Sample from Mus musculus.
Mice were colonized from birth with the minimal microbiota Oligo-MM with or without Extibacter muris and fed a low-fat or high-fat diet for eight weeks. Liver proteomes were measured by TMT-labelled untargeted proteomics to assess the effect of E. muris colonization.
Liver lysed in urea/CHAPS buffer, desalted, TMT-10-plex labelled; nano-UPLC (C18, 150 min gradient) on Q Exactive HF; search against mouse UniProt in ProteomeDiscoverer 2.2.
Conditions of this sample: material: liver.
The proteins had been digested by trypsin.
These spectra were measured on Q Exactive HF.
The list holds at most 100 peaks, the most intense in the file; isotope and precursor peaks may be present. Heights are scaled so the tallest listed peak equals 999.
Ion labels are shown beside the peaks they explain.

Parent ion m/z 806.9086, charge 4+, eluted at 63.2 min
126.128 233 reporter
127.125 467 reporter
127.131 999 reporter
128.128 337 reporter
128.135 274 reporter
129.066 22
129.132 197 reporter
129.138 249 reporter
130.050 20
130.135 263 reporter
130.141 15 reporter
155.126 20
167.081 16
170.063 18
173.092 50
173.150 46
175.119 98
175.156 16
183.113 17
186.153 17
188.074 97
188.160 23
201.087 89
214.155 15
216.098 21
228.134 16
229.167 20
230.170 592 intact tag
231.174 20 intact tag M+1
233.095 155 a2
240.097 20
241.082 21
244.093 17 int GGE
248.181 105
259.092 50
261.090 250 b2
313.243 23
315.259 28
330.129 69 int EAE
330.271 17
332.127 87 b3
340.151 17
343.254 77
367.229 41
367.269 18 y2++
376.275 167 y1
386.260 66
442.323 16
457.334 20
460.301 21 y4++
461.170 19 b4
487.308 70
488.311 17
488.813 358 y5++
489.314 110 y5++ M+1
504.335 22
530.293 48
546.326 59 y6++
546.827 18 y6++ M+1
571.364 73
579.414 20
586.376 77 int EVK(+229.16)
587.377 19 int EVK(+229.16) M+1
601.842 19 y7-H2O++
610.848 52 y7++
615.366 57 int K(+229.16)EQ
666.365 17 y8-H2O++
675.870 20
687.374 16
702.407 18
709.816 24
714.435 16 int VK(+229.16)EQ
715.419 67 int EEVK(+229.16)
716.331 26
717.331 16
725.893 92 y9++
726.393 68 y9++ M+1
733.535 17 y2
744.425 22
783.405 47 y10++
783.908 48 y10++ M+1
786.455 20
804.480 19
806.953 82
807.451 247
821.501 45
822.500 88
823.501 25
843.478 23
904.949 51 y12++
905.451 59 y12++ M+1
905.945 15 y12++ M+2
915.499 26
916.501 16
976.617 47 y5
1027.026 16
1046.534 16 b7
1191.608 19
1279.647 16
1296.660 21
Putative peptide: MEAEEVK(+229.16)EQINEDTEEDGGEK(+229.16)K(+229.16), probability 99%
PTMs: a TMT 6/10/11-plex tag on K7, a TMT 6/10/11-plex tag on K21 and a TMT 6/10/11-plex tag on K22
Elemental formula: C126[13C]12H225N30[15N]3O52S
Monoisotopic mass: 3223.6011 Da
Precursor mass error: +1.3 ppm
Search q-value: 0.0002
Protein's organism: Mus musculus
Precursor neutral mass: 3223.605 Da